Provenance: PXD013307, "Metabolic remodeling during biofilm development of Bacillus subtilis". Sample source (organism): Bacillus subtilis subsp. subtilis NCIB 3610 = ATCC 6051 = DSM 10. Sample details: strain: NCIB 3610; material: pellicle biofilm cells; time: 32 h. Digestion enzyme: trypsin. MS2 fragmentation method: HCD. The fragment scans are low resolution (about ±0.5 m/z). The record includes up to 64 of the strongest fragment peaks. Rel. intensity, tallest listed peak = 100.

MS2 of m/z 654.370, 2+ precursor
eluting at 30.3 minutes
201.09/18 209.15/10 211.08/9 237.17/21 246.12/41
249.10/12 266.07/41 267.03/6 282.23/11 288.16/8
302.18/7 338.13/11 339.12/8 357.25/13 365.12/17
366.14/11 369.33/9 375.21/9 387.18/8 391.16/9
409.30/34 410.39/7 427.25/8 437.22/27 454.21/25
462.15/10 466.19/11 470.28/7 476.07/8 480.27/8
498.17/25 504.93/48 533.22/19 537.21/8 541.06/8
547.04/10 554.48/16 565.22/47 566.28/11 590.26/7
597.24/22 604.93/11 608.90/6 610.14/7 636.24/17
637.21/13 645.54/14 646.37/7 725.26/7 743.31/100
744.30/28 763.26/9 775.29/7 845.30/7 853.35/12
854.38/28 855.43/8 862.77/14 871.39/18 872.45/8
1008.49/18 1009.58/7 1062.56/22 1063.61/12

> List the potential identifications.
VTVHQPISAEVK, 99%

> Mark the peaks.
| m/z | ion |
|---|---|
| 201.09 | b2 |
| 246.12 | y2 |
| 282.23 | b3-H2O |
| 375.21 | y3 |
| 409.30 | a4 |
| 427.25 | y8-H2O(2+) |
| 437.22 | b4 |
| 504.93 | y9(2+) |
| 533.22 | y5 |
| 537.21 | a5 |
| 554.48 | y10(2+) |
| 565.22 | b5 |
| 566.28 | b5+i |
| 604.93 | y11(2+) |
| 645.54 | p-H2O(2+) |
| 725.26 | y7-H2O |
| 743.31 | y7 |
| 744.30 | y7+i |
| 775.29 | b7 |
| 845.30 | b8-NH3 |
| 854.38 | y8-NH3 |
| 855.43 | y8-NH3+i |
| 871.39 | y8 |
| 872.45 | y8+i |
| 1008.49 | y9 |
| 1009.58 | y9+i |
| 1062.56 | b10 |
| 1063.61 | b10+i |

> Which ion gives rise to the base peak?
The ion y7 gives the peak at m/z 743.31; it corresponds to the last 7 residues (PISAEVK), charge 1+.

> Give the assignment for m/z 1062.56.
m/z 1062.56, ion b10, the first 10 residues (VTVHQPISAE), charge 1+.